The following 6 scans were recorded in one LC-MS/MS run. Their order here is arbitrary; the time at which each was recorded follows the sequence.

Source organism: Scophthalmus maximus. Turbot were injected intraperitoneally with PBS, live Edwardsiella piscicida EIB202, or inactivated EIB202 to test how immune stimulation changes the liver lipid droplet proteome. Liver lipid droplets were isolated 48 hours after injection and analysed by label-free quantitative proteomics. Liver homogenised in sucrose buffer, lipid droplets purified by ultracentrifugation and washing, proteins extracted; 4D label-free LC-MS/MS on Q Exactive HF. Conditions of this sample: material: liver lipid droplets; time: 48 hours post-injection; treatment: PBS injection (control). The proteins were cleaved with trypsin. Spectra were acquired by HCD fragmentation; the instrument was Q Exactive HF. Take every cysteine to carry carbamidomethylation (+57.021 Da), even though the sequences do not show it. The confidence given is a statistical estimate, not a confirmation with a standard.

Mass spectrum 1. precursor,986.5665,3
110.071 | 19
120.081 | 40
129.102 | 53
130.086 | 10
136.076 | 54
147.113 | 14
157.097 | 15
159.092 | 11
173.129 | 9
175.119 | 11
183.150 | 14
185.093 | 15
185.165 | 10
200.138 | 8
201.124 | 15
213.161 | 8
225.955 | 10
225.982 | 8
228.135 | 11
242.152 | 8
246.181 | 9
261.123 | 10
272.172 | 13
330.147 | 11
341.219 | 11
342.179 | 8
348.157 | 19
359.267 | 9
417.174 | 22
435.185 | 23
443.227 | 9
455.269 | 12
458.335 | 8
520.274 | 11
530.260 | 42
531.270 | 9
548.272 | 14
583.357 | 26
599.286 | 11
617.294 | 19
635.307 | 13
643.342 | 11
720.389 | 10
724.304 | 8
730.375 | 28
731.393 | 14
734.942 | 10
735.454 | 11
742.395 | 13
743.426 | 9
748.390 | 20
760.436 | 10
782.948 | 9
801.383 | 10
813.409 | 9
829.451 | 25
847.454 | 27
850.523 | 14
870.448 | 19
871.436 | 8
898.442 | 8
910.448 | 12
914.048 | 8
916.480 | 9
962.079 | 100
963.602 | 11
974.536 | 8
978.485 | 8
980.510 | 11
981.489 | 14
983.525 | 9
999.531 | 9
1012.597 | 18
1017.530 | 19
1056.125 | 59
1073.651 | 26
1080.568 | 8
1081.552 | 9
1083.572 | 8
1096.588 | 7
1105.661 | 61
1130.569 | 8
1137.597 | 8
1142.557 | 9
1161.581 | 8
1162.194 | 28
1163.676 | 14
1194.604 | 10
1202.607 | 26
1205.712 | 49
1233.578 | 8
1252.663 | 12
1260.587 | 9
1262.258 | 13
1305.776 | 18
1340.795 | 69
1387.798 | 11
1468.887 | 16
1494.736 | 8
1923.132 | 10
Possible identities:
1. SPYSLSLVSTPPFIKPGLPYNIQVLVK, 0.99
Fragment annotation: F immonium (120.081) | y1-H2O (129.102) | y1-NH3 (130.086) | Y immonium (136.076) | y1 (147.113) | a2 (157.097) | int(SL-CO) (173.129) | b2 (185.093) | int(LV-CO) (185.165) | int(NI-CO) (200.138) | int(SL) (201.124) | int(LV) (213.161) | int(NI) (228.135) | int(IQ) (242.152) | y2 (246.181) | int(PY) (261.123) | b3-H2O (330.147) | int(IQV) (341.219) | int(PPF) (342.179) | b3 (348.157) | y3 (359.267) | b4-H2O (417.174) | b4 (435.185) | int(TPPF) (443.227) | int(PPFI) (455.269) | y4 (458.335) | a5 (520.274) | b5-H2O (530.260) | b5 (548.272) | b6-H2O (617.294) | b6 (635.307) | b7-H2O (730.375) | y13^2+ (734.942) | b7 (748.390) | b8-H2O (829.451) | b8 (847.454) | b9-H2O (916.480) | y17^2+ (962.079) | y18^2+ (1012.597) | b10-H2O (1017.530) | y19^2+ (1056.125) | y9 (1073.651) | y20^2+ (1105.661) | y21^2+ (1162.194) | y22^2+ (1205.712) | y23^2+ (1262.258) | y24^2+ (1305.776) | y12 (1340.795) | y13 (1468.887) | y17 (1923.132)
tR = 80.4 min

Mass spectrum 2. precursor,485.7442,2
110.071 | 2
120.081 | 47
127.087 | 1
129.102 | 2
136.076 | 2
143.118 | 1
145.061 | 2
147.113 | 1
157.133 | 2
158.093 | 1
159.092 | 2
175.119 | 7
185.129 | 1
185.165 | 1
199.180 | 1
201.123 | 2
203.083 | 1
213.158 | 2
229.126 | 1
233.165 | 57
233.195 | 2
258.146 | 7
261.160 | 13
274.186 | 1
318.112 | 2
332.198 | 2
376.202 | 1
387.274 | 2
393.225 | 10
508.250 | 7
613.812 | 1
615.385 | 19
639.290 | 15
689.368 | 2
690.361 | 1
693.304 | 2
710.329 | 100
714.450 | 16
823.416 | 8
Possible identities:
1. FIAMDFAR, 0.99
Fragment annotation: F immonium (120.081) | int(IA-CO) (157.133) | y1-NH3 (158.093) | y1 (175.119) | int(IA) (185.129) | int(AM) (203.083) | y2-NH3 (229.126) | a2 (233.165) | b2 (261.160) | int(AMD) (318.112) | b3 (332.198) | y3-NH3 (376.202) | y3 (393.225) | y4 (508.250) | y5 (639.290) | y6-NH3 (693.304) | y6 (710.329) | y7 (823.416)
Probable second peptide in the scan: SGLVEVLVR, charge 2, m/z 486.30; its peaks: b2 (145.061) | b3 (258.146) | y2 (274.186) | y3 (387.274) | y5 (615.385) | y6 (714.450)
tR = 44.1 min

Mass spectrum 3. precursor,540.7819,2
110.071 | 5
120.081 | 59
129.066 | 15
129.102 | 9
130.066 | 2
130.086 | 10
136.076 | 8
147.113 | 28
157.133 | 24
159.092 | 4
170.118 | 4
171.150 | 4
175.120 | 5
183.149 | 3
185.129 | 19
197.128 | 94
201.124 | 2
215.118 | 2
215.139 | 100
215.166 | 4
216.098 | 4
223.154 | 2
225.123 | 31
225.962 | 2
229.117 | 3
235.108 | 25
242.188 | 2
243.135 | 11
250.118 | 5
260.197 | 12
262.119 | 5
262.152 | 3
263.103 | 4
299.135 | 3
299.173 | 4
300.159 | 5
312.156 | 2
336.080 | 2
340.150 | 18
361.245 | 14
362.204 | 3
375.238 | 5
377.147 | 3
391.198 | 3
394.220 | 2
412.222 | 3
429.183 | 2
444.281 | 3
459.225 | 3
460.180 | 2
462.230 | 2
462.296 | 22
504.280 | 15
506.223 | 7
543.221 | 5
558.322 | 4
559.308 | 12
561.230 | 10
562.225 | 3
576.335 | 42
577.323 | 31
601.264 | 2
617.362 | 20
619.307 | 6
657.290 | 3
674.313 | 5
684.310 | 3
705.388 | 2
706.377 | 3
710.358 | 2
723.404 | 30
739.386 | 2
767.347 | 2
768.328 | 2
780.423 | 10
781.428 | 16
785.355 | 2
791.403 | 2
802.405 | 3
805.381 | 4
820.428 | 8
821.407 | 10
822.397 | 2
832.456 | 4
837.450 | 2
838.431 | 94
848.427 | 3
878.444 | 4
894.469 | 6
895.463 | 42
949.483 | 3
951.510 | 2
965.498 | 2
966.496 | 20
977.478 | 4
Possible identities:
1. EIDFNTTIK, 0.99
Fragment annotation: F immonium (120.081) | y1-H2O (129.102) | y1-NH3 (130.086) | y1 (147.113) | int(ID-CO) (201.124) | a2 (215.139) | int(NT) (216.098) | b2-H2O (225.123) | int(ID) (229.117) | int(DF-CO) (235.108) | y2-H2O (242.188) | b2 (243.135) | y2 (260.197) | int(FN) (262.119) | int(DF) (263.103) | b3-H2O (340.150) | y3 (361.245) | y6^2+ (362.204) | int(DFN) (377.147) | y4-H2O (444.281) | y4 (462.296) | y5-H2O (558.322) | y5-NH3 (559.308) | y5 (576.335) | b5-H2O (601.264) | y6-H2O (705.388) | y6-NH3 (706.377) | y6 (723.404) | y7-H2O (820.428) | y7-NH3 (821.407) | y7 (838.431) | y8 (951.510)
Probable second peptide in the scan: LANYLETVR, charge 2, m/z 539.80; its peaks: y1 (175.120) | b2 (185.129) | b3 (299.173) | y3 (375.238) | y4 (504.280) | y5 (617.362) | y6 (780.423) | y7 (894.469)
tR = 31.6 min

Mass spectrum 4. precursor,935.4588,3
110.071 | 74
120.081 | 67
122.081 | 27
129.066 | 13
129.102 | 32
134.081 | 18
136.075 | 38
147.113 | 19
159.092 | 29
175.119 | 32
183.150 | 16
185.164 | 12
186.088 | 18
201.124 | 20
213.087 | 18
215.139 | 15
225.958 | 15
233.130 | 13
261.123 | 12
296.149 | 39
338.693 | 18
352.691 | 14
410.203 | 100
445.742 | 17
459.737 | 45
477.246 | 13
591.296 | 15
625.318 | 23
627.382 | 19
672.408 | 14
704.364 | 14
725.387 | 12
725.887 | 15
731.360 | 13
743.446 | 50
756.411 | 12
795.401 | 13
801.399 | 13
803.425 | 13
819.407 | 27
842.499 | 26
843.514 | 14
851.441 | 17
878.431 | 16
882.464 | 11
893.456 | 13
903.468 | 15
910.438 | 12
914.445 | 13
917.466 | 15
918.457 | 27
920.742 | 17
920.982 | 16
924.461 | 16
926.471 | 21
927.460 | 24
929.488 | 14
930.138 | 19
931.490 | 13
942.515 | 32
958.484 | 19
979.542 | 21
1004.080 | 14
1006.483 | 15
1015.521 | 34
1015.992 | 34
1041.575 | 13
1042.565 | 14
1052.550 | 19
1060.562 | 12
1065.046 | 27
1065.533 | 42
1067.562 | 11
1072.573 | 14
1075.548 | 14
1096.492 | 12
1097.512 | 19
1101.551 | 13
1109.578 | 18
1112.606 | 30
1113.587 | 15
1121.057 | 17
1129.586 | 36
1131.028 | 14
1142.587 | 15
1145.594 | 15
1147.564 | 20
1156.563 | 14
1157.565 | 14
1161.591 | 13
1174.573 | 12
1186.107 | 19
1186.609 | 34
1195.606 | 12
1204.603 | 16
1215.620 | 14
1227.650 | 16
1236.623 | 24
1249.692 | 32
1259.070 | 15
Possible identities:
1. ANM[+15.9949]TLEVNYFNEIHAVWEPLIER, 0.99
Fragment annotation: H immonium (110.071) | F immonium (120.081) | Y immonium (136.075) | W immonium (159.092) | y1 (175.119) | b2 (186.088) | y5 (627.382) | y6 (756.411) | y13^2+ (803.425) | y7 (942.515) | y15^2+ (958.484) | y16^2+ (1015.521) | b17-H2O^2+ (1015.992) | y8 (1041.575) | y17^2+ (1065.046) | y9 (1112.606) | y18-NH3^2+ (1121.057) | y18^2+ (1129.586) | y19^2+ (1186.107) | y19^2+ isotope (1186.609) | y20-H2O^2+ (1227.650) | y20^2+ (1236.623) | y10 (1249.692)
tR = 77.2 min

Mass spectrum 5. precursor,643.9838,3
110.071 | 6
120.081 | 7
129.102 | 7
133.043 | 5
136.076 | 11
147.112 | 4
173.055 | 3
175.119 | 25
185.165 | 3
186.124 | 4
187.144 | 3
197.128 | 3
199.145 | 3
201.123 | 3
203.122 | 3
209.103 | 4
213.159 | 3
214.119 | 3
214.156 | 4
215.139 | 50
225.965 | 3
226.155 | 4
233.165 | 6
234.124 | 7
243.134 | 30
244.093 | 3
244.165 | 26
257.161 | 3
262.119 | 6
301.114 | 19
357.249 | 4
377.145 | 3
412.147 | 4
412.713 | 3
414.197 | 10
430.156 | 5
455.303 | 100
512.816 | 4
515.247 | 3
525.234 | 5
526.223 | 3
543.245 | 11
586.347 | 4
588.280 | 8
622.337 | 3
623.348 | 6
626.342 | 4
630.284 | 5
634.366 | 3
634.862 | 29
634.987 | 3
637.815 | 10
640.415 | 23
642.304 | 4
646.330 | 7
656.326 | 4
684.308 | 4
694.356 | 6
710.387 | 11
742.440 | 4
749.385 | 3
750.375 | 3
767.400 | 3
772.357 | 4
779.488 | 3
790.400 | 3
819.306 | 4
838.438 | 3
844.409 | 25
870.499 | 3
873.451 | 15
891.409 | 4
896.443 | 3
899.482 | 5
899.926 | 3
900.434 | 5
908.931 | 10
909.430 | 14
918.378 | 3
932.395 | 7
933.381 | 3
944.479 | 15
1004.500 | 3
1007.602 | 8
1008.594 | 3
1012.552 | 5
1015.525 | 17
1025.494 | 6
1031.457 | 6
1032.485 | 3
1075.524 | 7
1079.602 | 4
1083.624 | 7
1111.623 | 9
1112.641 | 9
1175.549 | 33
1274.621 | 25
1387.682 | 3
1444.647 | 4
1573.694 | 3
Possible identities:
1. IEGDQIVCAAYSHELPK, 0.99
Fragment annotation: H immonium (110.071) | y1-H2O (129.102) | C(cam) immonium (133.043) | Y immonium (136.076) | y1 (147.112) | int(GD) (173.055) | int(IV-CO) (185.165) | int(IV) (213.159) | a2 (215.139) | y2-H2O (226.155) | b2 (243.134) | int(DQ) (244.093) | y2 (244.165) | int(GDQ) (301.114) | y3 (357.249) | int(GDQI) (414.197) | int(EGDQ) (430.156) | a5 (515.247) | b5-H2O (525.234) | b5 (543.245) | y10^2+ (588.280) | y5 (623.348) | y11^2+ (637.815) | b6 (656.326) | y12^2+ (694.356) | y6 (710.387) | y13-H2O^2+ (749.385) | y15^2+ (844.409) | y7 (873.451) | y16-H2O^2+ (899.926) | y16-H2O^2+ isotope (900.434) | y16^2+ (908.931) | y16^2+ isotope (909.430) | y8 (944.479) | y9 (1015.525) | y10 (1175.549) | y11 (1274.621) | b13 (1444.647) | b14 (1573.694)
Probable second peptide in the scan: NFDLRPGVIVR, charge 2, m/z 643.37; its peaks: y1 (175.119) | b2 (262.119) | b3 (377.145) | y6 (640.415) | b5 (646.330) | b9 (1012.552) | b10 (1111.623)
tR = 38.0 min

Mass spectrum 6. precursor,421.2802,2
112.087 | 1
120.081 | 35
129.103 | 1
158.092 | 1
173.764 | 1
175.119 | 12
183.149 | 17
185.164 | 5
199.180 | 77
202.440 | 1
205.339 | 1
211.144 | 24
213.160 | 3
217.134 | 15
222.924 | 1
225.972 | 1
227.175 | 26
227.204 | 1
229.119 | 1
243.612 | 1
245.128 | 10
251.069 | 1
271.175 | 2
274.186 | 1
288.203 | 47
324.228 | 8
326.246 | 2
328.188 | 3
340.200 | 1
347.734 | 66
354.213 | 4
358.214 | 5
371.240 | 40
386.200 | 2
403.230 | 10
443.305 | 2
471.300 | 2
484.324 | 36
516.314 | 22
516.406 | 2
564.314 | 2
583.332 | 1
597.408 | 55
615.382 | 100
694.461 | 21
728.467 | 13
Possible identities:
1. LIVLDLR, 0.95
Fragment annotation: R-NH3 immonium (112.087) | y1-NH3 (158.092) | y1 (175.119) | int(IV-CO) (185.164) | a2 (199.180) | int(IV) (213.160) | b2 (227.175) | int(LD) (229.119) | y2-NH3 (271.175) | y2 (288.203) | b3 (326.246) | int(VLD) (328.188) | y3-NH3 (386.200) | y3 (403.230) | y4 (516.314) | y5 (615.382) | y6 (728.467)
Probable second peptide in the scan: FPLIPVR, charge 2, m/z 421.27; its peaks: b2 (245.128) | y2 (274.186) | b3 (358.214) | y3 (371.240) | b4 (471.300) | y4 (484.324) | y5 (597.408) | y6 (694.461)
tR = 50.2 min